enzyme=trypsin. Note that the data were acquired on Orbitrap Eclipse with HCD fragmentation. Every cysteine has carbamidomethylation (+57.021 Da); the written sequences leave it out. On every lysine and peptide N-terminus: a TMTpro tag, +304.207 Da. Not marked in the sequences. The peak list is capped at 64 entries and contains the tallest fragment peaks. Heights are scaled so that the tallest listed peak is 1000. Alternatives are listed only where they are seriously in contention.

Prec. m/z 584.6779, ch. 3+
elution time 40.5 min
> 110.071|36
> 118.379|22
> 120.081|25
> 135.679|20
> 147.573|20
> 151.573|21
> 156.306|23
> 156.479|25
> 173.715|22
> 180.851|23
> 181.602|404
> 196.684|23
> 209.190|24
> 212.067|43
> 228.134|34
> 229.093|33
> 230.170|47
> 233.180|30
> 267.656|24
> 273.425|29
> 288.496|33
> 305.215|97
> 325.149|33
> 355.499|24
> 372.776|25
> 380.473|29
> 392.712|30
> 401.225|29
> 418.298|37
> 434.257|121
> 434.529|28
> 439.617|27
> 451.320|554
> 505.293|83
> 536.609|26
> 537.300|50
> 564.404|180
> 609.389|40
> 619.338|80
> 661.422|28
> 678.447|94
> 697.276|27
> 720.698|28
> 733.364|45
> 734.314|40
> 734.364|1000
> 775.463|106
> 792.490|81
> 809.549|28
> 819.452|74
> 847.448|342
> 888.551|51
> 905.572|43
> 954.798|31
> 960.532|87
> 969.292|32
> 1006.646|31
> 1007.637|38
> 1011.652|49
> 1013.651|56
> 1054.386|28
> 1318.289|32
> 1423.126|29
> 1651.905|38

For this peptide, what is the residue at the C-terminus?
Lysine, written K.

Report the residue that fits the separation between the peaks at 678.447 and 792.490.
Difference 114.043, in line with asparagine (N) (residue mass 114.043).

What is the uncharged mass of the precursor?
It is 1751.012 Da, since (m/z − 1.00728) × 3 gives that value.

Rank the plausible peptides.
EANDILNNLK
Estimated probability: 99%

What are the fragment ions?
734.364 is b(4); 451.320 is y(1); 847.448 is b(5); 564.404 is y(2); 434.257 is b(1); 775.463 is y(4)-NH3; 305.215 is whole tag; 678.447 is y(3); 960.532 is b(6); 505.293 is b(2); 792.490 is y(4); 619.338 is b(3); 819.452 is a(5); 888.551 is y(5)-NH3; 905.572 is y(5); 228.134 is LN internal; 229.093 is NN internal; 661.422 is y(3)-NH3

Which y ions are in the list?
y1, y2, y3, y4 and y5.

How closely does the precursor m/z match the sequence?
The deviation from the calculated m/z of 584.6764 is +2.5 ppm.